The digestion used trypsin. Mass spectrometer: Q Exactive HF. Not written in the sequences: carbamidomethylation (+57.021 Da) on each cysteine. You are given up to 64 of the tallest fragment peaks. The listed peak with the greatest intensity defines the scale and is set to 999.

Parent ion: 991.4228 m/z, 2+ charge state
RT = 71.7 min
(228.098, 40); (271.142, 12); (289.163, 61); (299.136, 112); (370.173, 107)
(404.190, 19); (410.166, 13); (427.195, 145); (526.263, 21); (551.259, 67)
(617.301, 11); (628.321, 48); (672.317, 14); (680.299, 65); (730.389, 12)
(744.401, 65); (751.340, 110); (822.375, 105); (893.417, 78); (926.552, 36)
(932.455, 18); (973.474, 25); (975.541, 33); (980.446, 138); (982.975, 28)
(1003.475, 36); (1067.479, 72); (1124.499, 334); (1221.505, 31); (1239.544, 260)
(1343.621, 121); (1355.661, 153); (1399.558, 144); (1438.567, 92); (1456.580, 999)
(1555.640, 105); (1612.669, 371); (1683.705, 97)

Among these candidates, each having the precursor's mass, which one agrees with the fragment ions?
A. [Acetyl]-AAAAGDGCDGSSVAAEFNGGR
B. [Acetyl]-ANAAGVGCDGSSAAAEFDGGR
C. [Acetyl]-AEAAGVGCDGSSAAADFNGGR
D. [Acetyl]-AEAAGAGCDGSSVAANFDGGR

B; [Acetyl]-ANAAGVGCDGSSAAAEFDGGR. Totals of matched b and y ions: 1 for A, 20 for B, 1 for C and 3 for D.

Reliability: high, 99%
Fragment assignments:
- 1456.580: y15
- 1612.669: y17
- 1124.499: y12
- 427.195: b5
- 1399.558: y14
- 980.446: y10
- 299.136: b3
- 751.340: y7
- 370.173: b4
- 822.375: y8
- 1555.640: y16
- 1683.705: y18
- 1438.567: y15-18
- 893.417: y9
- 1067.479: y11
- 551.259: y5
- 680.299: y6
- 289.163: y3
- 228.098: b2
- 1221.505: y13-18
- 526.263: b6
- 404.190: y4
- 410.166: b5-17
- 271.142: a3